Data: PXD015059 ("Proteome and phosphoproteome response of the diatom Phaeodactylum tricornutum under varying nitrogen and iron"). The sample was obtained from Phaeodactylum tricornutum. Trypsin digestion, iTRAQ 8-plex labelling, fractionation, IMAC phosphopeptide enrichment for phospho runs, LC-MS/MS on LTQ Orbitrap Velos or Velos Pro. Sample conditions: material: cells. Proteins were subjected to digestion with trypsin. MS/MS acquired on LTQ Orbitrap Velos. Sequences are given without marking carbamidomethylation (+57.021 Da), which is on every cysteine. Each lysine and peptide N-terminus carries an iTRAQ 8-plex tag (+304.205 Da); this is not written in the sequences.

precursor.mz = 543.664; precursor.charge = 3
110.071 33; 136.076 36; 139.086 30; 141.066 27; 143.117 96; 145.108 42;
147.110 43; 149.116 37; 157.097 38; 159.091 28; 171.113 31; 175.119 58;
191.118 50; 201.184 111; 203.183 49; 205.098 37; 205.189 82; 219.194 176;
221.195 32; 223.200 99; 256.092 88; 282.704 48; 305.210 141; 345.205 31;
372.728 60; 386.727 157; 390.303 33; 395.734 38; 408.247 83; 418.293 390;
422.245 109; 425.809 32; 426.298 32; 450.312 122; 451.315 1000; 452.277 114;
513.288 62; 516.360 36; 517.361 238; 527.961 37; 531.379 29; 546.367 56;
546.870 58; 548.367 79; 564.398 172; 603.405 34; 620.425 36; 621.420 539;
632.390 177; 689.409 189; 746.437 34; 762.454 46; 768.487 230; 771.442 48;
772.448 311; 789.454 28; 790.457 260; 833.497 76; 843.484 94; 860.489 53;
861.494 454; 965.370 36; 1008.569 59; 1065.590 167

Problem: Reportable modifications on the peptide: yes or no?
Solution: None to report.

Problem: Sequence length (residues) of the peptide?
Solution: Length: 10 residues.

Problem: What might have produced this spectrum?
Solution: LVDGTAFGIK (0.99)

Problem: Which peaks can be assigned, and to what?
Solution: 451.32 [y1 +K], 564.40 [y2 +I], 282.70 [y2(2+)], 621.42 [y3 +G], 768.49 [y4 +F], 418.29 [b1 +L], 517.36 [b2 +V], 632.39 [b3 +D], 689.41 [b4 +G], 790.46 [b5 +T], 861.49 [b6 +A], 1008.57 [b7 +F], 1065.59 [b8 +G], 603.41 [y3-H2O], 772.45 [b5-H2O], 843.48 [b6-H2O], 390.30 [a1], 833.50 [a6], 143.12 [internal GI-CO], 171.11 [internal GI], 205.10 [internal FG], 305.21 [cleaved tag]

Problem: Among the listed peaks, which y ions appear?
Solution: y1, y2, y3 and y4.

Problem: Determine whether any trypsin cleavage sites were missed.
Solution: The peptide contains none.

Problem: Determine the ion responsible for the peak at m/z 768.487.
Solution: At m/z 768.487 the ion is y4, which denotes the last 4 residues (FGIK), charge 1+.

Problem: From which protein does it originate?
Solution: Uncharacterized protein (PHATRDRAFT_34270, B7FVK0), residues 111 to 120.